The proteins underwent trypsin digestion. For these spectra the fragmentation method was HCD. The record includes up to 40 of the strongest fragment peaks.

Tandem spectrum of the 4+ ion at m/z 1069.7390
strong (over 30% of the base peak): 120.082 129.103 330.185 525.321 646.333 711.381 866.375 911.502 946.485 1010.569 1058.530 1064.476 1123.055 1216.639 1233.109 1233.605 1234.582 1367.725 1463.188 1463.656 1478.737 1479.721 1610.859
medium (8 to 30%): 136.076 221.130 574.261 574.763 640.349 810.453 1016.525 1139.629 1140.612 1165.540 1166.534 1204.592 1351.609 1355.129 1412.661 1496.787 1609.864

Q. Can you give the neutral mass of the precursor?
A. The calculation (m/z − 1.00728) × 4 returns 4274.927 Da.

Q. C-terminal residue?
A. Lysine, K.

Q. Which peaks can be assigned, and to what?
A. y4 at 525.321, y5 +D at 640.349, y6 +A at 711.381, y7 +V at 810.453, y8 +T at 911.502, y9 +V at 1010.569, y10 +E at 1139.629, y12 +DL at 1367.725, y13 +E at 1496.787, y14 +L at 1609.864, y18++ at 1058.530, y19++ +E at 1123.055, y20++ +Y at 1204.592, y21++ +G at 1233.109, y23++ +DE at 1355.129, y24++ +D at 1412.661, y25++ +T at 1463.188, b7 at 866.375, b9 +PT at 1064.476, b10 +T at 1165.540, b12 +GE at 1351.609, y1-H2O at 129.103, y13-H2O at 1478.737, y13-NH3 at 1479.721, b3-H2O at 330.185, b10-H2O++ at 574.261, b10-NH3++ at 574.763, a2 at 221.130, immonium F at 120.082, immonium Y at 136.076, b10 M+1 at 1166.534, y21++ M+1 at 1233.605, y14 M+1 at 1610.859

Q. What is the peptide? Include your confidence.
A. FTVKDC[+57.0215]DPTTGETDDEGYEDEYVLEDLEVTVADHIQK (near certain)

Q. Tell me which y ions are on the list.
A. y4, y5, y6, y7, y8, y9, y10, y12, y13, y14, y18, y19, y20, y21, y23, y24 and y25.

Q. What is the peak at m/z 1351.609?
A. At m/z 1351.609 the ion is b12, which denotes the first 12 residues (FTVKDCDPTTGE), charge 1+.

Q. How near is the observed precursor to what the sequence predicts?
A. The calculated m/z is 1069.7285, so the error is +9.8 ppm.

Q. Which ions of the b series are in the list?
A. b7, b9, b10 and b12.